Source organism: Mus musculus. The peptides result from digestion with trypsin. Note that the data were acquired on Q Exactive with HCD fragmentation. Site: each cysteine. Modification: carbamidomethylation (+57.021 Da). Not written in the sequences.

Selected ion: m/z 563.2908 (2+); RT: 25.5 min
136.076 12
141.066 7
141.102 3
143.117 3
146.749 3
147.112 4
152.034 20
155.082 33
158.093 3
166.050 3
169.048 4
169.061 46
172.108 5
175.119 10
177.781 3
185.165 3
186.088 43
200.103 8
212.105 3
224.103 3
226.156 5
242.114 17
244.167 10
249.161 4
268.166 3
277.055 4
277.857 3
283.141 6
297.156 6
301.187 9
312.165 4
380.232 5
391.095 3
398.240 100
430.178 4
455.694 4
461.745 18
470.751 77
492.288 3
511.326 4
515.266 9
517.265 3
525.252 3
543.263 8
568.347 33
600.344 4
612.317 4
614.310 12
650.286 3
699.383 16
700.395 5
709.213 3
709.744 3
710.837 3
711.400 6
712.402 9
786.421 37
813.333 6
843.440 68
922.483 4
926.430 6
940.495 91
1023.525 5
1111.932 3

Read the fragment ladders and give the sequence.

Converting the precursor at m/z 563.2908 (2+) to neutral mass gives 1124.567 Da.

y ladder, starting at 19.018 for water plus a proton, read from the C-terminus:
y1 147.112: +128.094 = K
y2 244.167: +97.055 = P
y3 301.187: +57.020 = G
y4 398.240: +97.053 = P
y5 511.326: +113.086 = L/I
y6 568.347: +57.021 = G
y7 699.383: +131.036 = M
y8 786.421: +87.038 = S
y9 843.440: +57.019 = G
y10 940.495: +97.055 = P
Last y ion to whole peptide (MH+): 185.08 = tentatively A + N, or G + Q, order unknown

Reading from the N-terminal end, the b series starts at a proton (1.007):
b2 186.088: +185.081 = tentatively A + N, or G + Q, order unknown
b3 283.141: +97.053 = P

Reading, N- to C-terminus: [185.081 Da]PGSMGLPGPK (unresolved stretches are given as masses). Any L could be I.

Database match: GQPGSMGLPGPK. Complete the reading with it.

185.081 = GQ (calculated 185.080)
Calculated mass 1124.565 Da; observed 1124.567 Da.

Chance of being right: 0.99
Peak annotations: y1 +K = 147.112, y2 +P = 244.167, y3 +G = 301.187, y4 +P = 398.240, y5 +L = 511.326, y6 +G = 568.347, y7 +M = 699.383, y8 +S = 786.421, y9 +G = 843.440, y10 +P = 940.495, y10++ = 470.751, b2 +GQ = 186.088, b3 +P = 283.141, y2-H2O = 226.156, y4-H2O = 380.232, y10-H2O = 922.483, y10-H2O++ = 461.745, b2-NH3 = 169.061, a2 = 158.093, int. PG = 155.082, int. PGS-H2O = 224.103, int. PGS = 242.114, int. GLP = 268.166, int. PGSMG = 430.178, int. PGSMGL = 543.263